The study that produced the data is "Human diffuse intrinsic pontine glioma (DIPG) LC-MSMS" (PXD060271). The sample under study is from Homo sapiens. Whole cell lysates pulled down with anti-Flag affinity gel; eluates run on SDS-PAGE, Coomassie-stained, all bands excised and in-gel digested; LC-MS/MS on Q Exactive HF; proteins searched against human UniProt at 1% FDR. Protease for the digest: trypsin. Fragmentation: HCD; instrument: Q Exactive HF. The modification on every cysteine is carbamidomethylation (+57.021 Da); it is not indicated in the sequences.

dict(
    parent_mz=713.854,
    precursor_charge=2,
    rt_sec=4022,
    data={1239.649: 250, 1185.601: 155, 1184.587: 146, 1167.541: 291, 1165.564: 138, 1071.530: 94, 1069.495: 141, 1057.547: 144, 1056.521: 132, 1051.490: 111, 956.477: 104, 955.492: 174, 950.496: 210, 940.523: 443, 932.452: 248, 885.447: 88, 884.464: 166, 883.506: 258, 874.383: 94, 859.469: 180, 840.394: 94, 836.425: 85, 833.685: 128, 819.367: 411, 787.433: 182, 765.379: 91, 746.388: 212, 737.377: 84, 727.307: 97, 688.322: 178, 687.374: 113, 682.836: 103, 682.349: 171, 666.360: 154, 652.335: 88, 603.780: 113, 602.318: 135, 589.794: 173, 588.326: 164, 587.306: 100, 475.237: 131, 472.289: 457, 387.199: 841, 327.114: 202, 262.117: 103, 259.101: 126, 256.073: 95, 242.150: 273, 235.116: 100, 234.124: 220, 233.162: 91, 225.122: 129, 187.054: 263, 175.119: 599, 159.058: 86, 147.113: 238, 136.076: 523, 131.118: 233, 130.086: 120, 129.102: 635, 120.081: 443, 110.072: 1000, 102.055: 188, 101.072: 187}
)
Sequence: NFSQYSIDPVTR
Estimated probability: 99%
Modifications: none
Elemental formula: C63H95N17O21
Explained intensity: 23%
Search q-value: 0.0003
Protein's organism: Homo sapiens
Order taken from the database: N1-F2, S3-Q4, P9-T11
Assigned peaks: 101.072 is Imm-Q, 120.081 is Imm-F, 136.076 is Imm-Y, 175.119 is y1, 234.124 is a2, 262.117 is b2, 472.289 is y4, 727.307 is b6, 787.433 is y7, 840.394 is b7, 950.496 is y8